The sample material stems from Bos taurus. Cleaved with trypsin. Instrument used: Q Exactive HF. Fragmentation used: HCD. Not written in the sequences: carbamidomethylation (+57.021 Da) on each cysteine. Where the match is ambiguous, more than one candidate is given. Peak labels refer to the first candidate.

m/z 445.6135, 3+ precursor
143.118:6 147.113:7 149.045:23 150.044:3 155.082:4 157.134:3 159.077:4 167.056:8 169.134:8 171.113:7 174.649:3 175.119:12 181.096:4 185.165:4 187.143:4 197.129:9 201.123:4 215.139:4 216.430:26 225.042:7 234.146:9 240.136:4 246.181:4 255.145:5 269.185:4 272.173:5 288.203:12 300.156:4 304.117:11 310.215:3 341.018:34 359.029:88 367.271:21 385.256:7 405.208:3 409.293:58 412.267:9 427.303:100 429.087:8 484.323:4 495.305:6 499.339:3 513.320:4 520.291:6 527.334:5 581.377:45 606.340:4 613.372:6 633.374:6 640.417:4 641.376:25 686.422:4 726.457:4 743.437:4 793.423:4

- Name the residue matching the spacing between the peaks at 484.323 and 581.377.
  They sit 97.054 apart, and that matches proline (P) (residue mass 97.053).

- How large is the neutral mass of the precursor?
  With 1.00728 as the proton mass, (m/z − 1.00728) × 3 = 1333.819 Da.

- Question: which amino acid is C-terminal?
  R, that is, arginine.

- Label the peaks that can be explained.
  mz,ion
175.119,y1
272.173,y2
385.256,y3
484.323,y4
581.377,y5
412.267,b4
513.320,b5
641.376,b6
255.145,y2-NH3
495.305,b5-H2O

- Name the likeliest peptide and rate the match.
  RALATQLPVLPR 99%